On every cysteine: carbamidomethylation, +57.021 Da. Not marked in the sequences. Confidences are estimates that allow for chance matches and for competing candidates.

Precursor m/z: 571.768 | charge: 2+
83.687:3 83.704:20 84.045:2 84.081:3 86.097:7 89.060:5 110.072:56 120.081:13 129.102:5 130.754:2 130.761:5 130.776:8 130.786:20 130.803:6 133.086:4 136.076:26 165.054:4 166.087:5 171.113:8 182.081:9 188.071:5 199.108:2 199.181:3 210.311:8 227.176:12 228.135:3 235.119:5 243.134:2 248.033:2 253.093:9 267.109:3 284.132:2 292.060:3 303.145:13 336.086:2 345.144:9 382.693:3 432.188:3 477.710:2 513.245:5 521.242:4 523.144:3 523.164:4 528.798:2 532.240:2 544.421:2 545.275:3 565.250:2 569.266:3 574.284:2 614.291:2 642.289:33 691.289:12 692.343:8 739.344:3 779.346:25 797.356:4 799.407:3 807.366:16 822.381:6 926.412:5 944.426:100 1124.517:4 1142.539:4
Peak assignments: y1+ +F (166.087); y2+ +H (303.145); y3+ +E (432.188); y4+ +I (545.275); y5+ +F (692.343); y6+ +D (807.366); y7+ +H (944.426); y8++ +P (521.242); b2+ +TP (199.108); y7-H2O+ (926.412); b7-H2O+ (822.381); a2+ (171.113); int. PH (235.119); int. IE (243.134); int. HD (253.093); int. EH (267.109); int. HDFI (513.245); int. PHDFIE (739.344); imm(E-H2O) (84.045); imm(L/I) (86.097); imm(H) (110.072); imm(F) (120.081)
Candidates, best first: {"TPHDFIEHF": "very strong, 99%"}
PTMs: none
Molecular formula: C54H71N13O15
Calculated monoisotopic mass: 1141.5193 Da
Share of listed intensity explained: 50%
Backbone bonds with an ion: 8 of 8
Taxon: Homo sapiens
Order not fixed by the main ion series: none

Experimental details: The sample was prepared from Homo sapiens. Take into account that no protease digestion was applied to these peptides. Note that the instrument was Q Exactive HF.